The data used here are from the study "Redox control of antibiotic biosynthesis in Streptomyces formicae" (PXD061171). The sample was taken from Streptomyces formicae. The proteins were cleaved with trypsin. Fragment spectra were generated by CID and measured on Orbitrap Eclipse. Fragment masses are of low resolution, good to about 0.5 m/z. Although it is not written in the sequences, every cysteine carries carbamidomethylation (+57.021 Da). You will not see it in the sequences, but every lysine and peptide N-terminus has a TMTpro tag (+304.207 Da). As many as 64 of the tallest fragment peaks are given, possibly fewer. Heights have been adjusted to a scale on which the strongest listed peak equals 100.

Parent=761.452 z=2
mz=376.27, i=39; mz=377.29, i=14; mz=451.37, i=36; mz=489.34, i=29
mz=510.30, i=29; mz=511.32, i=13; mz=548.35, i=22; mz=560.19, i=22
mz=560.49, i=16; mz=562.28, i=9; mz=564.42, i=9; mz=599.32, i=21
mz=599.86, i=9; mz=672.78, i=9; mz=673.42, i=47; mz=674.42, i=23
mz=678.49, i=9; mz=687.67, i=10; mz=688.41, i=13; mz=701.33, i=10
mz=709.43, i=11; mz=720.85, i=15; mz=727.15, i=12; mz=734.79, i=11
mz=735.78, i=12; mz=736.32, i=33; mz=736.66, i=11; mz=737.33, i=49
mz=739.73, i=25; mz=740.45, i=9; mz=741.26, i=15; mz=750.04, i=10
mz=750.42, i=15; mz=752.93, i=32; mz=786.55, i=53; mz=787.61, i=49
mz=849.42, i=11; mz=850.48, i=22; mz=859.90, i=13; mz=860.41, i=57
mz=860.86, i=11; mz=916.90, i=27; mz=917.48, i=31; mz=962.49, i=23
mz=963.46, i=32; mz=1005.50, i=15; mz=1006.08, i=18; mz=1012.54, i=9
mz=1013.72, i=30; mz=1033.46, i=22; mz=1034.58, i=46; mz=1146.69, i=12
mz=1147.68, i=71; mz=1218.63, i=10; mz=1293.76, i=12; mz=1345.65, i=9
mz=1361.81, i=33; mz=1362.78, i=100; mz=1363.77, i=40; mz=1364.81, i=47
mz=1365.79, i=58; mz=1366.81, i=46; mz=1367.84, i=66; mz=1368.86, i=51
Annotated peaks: b1 at 376.27, b1 M+1 at 377.29, b2 at 489.34, y4 at 510.30, y4 M+1 at 511.32, b3 at 560.49, b4 at 673.42, b4 M+1 at 674.42, y6 at 736.32, prec-H2O²⁺ at 752.93, b5 at 786.55, y7 at 849.42, y8 at 962.49, b7 at 1012.54, y9 at 1033.46, y10 at 1146.69
Leading candidate: ALALLPEYTAR
Match confidence: 0.99
Calculated monoisotopic mass: 1520.8887 Da
Intensity explained: 24%
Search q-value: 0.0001
Protein's organism: Streptomyces formicae
Residues whose order the peaks leave open: P6-E7, Y8-R11